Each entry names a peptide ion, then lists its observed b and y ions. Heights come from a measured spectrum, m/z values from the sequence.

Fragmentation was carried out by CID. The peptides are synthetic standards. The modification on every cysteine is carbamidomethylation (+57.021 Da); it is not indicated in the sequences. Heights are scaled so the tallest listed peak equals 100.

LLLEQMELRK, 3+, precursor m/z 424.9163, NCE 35
147.113 1 y1
152.111 1 y2(2+)
208.653 1 y3(2+)
227.175 9 b2
273.174 1 y4(2+)
303.214 1 y2
338.694 1 y5(2+)
340.259 1 b3
402.723 2 y6(2+)
467.245 4 y7(2+)
469.302 1 b4
523.787 100 y8(2+)
545.341 1 y4
580.329 13 y9(2+)
597.361 1 b5
676.381 1 y5
728.401 1 b6
804.440 1 y6
857.444 1 b7

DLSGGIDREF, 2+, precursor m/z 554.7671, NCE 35
166.086 2 y1
229.118 20 b2
295.129 3 y2
316.150 15 b3
340.174 1 y5(2+)
368.685 2 y6(2+)
373.172 4 b4
397.196 1 y7(2+)
430.193 14 b5
440.712 43 y8(2+)
451.230 5 y3
472.228 9 b9(2+)
497.254 8 y9(2+)
543.277 46 b6
566.257 100 y4
658.304 2 b7
679.341 23 y5
736.362 21 y6
793.384 41 y7
814.405 15 b8
880.416 69 y8
943.448 10 b9

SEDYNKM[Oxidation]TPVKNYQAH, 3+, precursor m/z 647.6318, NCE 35
217.082 10 b2
227.114 9 y2
316.643 1 y5(2+)
332.109 20 b3
355.172 2 y3
369.159 1 b6(2+)
380.690 4 y6(2+)
430.225 1 y7(2+)
442.676 2 b7(2+)
478.751 22 y8(2+)
493.200 2 b8(2+)
495.172 4 b4
518.236 7 y4
529.275 9 y9(2+)
541.727 1 b9(2+)
591.261 5 b10(2+)
602.793 17 y10(2+)
609.215 8 b5
632.279 64 y5
655.308 2 b11(2+)
666.840 15 y11(2+)
712.330 4 b12(2+)
723.862 31 y12(2+)
737.310 6 b6
760.374 16 y6
793.861 7 b13(2+)
805.393 36 y13(2+)
857.891 21 b14(2+)
859.442 4 y7
862.907 83 y14(2+)
884.345 43 b7
893.409 100 b15(2+)
927.428 1 y15(2+)
956.495 13 y8
985.393 22 b8
1057.542 4 y9
1082.446 1 b9
1181.514 13 b10
1204.578 1 y10
1309.609 2 b11
1423.652 1 b12
1586.716 1 b13
1609.779 1 y13